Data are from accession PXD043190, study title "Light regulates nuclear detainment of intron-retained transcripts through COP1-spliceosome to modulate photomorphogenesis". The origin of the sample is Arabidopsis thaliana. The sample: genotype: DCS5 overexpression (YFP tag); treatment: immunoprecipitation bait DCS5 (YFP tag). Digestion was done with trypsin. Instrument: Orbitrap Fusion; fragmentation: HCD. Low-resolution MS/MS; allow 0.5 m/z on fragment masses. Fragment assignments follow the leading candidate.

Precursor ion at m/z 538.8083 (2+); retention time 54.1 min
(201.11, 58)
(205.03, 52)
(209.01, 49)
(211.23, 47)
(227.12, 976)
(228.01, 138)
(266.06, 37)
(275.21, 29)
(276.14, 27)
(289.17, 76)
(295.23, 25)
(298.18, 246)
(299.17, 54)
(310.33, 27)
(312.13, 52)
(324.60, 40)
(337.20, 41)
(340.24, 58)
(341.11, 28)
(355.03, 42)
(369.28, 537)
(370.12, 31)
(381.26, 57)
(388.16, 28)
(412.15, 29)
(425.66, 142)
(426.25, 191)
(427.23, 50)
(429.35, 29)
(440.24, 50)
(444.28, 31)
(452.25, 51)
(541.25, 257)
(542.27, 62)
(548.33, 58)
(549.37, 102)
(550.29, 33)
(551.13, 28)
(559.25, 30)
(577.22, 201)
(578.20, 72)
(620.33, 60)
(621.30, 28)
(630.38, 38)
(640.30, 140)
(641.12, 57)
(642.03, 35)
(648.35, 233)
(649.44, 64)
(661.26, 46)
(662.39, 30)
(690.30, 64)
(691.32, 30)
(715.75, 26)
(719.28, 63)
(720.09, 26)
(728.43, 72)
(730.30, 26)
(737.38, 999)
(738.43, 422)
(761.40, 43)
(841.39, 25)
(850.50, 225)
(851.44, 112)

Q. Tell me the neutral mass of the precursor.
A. The m/z less the proton mass (1.00728), all multiplied by 2, is 1075.602 Da.

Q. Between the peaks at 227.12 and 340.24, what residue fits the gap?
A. The gap is 113.12, which matches leucine or isoleucine (L/I), residue mass 113.08.

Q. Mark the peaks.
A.
298.18  y3 +HAA
369.28  y4 +A
426.25  y5 +G
541.25  y6 +D
640.30  y7 +V
737.38  y8 +P
850.50  y9 +L
425.66  y9 2+
227.12  b2 +LL
340.24  b3 +L
761.40  b8-H2O
370.12  y4 M+1
427.23  y5 M+1
542.27  y6 M+1
641.12  y7 M+1
738.43  y8 M+1
851.44  y9 M+1

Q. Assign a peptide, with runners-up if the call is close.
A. LLLPVDGAHAA - very strong

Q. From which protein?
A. Exocyst complex component SEC10a (SEC10a, X5JA13), residues 618 to 628 (shared; other genes: 5).